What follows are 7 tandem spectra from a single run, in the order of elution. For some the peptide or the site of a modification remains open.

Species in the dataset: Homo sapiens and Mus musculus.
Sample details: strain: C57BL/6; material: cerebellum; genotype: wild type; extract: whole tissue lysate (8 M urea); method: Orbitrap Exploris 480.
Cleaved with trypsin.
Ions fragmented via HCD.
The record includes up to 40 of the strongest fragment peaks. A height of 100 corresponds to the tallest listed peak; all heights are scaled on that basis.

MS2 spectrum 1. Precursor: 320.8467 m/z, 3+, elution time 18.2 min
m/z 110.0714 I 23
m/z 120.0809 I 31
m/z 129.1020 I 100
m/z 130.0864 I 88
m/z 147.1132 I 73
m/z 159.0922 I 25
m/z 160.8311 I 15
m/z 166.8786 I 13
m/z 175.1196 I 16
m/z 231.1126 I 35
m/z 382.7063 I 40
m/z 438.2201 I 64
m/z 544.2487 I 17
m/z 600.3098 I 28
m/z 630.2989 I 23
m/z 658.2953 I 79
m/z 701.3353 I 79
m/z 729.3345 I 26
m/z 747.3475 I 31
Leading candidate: unidentified

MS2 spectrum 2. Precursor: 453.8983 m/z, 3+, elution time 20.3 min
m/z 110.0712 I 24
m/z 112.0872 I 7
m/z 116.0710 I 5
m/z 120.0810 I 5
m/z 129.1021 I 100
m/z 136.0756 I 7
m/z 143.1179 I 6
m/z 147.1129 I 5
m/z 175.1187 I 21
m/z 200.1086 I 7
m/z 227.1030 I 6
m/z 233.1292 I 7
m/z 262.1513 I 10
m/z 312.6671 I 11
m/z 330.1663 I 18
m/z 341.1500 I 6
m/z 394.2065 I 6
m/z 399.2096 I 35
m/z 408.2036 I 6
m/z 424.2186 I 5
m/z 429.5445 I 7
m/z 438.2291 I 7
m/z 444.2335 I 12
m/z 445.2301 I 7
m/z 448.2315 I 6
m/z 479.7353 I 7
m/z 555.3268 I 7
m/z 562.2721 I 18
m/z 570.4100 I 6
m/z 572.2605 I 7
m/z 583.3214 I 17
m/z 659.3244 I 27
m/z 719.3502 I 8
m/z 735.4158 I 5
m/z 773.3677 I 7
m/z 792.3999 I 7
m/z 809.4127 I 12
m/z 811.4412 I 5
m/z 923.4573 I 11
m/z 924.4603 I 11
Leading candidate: none found

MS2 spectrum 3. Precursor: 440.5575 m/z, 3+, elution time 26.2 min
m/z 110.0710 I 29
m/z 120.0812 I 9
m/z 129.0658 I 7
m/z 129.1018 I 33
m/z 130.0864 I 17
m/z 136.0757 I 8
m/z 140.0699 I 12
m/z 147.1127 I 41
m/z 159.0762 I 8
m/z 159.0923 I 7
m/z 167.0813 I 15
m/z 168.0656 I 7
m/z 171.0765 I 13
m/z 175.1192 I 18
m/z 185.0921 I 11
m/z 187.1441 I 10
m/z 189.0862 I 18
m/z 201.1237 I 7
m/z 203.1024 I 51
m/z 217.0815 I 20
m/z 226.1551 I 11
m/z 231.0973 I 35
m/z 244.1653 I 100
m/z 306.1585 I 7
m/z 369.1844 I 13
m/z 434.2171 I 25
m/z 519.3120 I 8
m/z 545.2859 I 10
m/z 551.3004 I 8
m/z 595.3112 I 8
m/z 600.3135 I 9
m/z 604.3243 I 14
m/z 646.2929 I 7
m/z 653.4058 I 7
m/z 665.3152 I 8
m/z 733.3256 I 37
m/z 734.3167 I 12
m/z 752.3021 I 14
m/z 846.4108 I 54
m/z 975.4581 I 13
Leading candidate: no confident match

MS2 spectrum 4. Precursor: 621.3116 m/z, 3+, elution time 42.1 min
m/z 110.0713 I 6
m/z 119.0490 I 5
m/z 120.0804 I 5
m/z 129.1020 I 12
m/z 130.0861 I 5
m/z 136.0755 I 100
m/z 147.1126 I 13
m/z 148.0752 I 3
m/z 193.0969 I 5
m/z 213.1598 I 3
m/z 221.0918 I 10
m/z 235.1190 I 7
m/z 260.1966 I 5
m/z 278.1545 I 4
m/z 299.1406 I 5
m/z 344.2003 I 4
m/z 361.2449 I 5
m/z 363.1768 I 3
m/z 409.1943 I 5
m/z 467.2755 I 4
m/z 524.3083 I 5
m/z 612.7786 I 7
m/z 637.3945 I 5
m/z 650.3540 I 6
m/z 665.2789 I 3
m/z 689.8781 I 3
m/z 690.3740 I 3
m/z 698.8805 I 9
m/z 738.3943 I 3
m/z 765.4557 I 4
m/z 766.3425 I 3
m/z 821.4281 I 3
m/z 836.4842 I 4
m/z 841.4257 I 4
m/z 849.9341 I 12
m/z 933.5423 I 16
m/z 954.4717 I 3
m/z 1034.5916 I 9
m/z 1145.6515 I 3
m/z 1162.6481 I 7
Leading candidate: YGMNPHQTPAQLYTLK
Confidence: 90%
Explained intensity: 83%; Cleavages seen: 14 of 15
Marked peaks:
147.1126 y1
260.1966 y2
361.2449 y3
524.3083 y4
637.3945 y5
765.4557 y6
836.4842 y7
933.5423 y8
467.2755 y8^2
1034.5916 y9
1162.6481 y10
650.3540 y11^2
698.8805 y12^2
821.4281 y14^2
849.9341 y15^2
221.0918 b2
129.1020 y1-H2O
130.0861 y1-NH3
689.8781 y12-H2O^2
690.3740 y12-NH3^2
841.4257 y15-NH3^2
193.0969 a2
235.1190 internal-PH
363.1768 internal-PHQ
110.0713 immonium H
136.0755 immonium Y

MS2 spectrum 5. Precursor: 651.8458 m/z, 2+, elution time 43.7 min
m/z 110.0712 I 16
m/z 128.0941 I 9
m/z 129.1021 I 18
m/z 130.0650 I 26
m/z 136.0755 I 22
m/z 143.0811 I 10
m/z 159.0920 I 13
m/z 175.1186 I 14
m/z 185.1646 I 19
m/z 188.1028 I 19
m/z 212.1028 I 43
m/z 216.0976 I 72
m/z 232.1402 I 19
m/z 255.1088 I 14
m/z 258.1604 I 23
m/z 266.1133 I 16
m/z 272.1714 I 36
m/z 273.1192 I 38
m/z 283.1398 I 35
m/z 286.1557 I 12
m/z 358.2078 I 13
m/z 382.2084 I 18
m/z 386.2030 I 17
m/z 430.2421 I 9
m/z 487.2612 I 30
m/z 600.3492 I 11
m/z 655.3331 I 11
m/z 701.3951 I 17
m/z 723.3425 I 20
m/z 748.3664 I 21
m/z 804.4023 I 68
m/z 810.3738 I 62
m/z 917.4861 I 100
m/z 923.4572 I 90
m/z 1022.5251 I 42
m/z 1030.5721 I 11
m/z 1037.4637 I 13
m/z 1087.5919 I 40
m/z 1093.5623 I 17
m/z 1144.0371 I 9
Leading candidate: no peptide assigned

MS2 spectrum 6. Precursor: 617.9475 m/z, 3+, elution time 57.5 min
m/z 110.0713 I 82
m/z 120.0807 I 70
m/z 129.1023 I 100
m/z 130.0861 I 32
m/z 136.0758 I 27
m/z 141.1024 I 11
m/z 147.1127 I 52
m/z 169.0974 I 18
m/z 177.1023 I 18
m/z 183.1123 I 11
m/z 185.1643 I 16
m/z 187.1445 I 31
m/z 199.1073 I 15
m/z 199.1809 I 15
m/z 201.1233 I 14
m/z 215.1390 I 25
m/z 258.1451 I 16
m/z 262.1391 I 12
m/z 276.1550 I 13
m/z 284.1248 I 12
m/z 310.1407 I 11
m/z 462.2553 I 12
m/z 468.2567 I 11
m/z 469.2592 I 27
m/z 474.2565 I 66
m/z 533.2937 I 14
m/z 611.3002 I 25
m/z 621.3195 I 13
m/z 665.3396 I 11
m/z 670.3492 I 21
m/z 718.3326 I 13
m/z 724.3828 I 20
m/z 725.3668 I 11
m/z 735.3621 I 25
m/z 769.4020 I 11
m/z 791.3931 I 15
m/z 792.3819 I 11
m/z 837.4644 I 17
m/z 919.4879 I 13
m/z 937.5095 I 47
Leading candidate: no confident match

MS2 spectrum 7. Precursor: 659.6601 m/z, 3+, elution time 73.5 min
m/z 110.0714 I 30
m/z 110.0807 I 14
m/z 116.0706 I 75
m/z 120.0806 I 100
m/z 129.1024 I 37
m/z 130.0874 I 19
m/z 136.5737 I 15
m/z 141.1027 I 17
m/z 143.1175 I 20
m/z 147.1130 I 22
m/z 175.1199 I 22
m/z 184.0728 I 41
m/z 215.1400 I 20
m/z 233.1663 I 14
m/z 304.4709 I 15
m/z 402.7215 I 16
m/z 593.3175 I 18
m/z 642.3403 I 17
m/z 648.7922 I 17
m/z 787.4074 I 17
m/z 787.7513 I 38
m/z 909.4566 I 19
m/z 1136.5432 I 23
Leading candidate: not identified